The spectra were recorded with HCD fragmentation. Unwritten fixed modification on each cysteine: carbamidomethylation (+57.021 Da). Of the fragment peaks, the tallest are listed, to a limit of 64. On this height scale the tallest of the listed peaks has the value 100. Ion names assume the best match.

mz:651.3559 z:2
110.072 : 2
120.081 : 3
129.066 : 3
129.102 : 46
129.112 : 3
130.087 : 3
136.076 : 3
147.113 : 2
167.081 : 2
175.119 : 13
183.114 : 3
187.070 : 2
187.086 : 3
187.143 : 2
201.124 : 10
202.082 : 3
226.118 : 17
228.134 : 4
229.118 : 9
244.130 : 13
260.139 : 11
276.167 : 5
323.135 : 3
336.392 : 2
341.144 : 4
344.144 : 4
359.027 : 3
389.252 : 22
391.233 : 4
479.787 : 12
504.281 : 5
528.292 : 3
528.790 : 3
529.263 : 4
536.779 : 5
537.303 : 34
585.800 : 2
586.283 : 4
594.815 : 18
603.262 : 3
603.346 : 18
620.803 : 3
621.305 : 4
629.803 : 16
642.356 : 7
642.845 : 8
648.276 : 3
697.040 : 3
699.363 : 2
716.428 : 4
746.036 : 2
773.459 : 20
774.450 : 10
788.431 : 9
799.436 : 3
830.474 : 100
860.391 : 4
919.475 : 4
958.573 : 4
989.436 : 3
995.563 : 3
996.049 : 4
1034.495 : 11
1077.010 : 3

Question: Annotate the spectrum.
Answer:
y8: 830.474
y10^2: 537.303
y3: 389.252
y7: 773.459
y11^2: 594.815
y5: 603.346
int. DK: 244.130
y1: 175.119
y9^2: 479.787
a2: 201.124
b2: 229.118
prec-NH3^2: 642.845
prec-H2O^2: 642.356
y2: 276.167
y4: 504.281
b5: 529.263
b3: 344.144
b6: 586.283
y6: 716.428
y9: 958.573
int. GGL: 228.134
y10-NH3^2: 528.790
y10-H2O^2: 528.292
b7: 699.363
y11-H2O^2: 585.800

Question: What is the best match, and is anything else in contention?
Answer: {"LDDKGGLVDITR": "firm, 99%"}

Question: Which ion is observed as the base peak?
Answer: It is y8 at m/z 830.474: the last 8 residues (GGLVDITR), charge 1+.

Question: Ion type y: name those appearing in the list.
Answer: y1, y2, y3, y4, y5, y6, y7, y8, y9, y10 and y11.

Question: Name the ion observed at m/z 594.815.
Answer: Peak at m/z 594.815, assigned y11^2: the last 11 residues (DDKGGLVDITR), charge 2+.